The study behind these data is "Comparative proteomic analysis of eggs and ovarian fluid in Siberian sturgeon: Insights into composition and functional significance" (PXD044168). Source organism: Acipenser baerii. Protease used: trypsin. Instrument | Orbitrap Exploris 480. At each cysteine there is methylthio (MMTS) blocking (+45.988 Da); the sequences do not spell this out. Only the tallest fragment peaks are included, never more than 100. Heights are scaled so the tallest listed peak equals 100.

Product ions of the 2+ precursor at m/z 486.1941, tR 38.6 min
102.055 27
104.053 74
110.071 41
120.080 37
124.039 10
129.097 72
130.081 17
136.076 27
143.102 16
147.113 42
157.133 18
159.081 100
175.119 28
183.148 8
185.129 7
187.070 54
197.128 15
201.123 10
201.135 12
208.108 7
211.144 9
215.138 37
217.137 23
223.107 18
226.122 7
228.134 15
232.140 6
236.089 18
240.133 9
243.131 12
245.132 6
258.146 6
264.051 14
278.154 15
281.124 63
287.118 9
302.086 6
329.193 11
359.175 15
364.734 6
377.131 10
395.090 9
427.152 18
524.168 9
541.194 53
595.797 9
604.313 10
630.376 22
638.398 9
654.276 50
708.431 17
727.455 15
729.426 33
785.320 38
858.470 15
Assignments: [(147.113, "y(1)"), (278.154, "y(2)"), (427.152, "y(3)"), (541.194, "y(4)"), (654.276, "y(5)"), (785.320, "y(6)"), (187.070, "b(2)"), (524.168, "y(4)-17"), (359.175, "internal MIN"), (377.131, "internal INC"), (395.090, "internal NCM"), (102.055, "Imm-E"), (104.053, "Imm-M")]
Sequence: GEMINCMK, firm
Modifications: only the fixed ones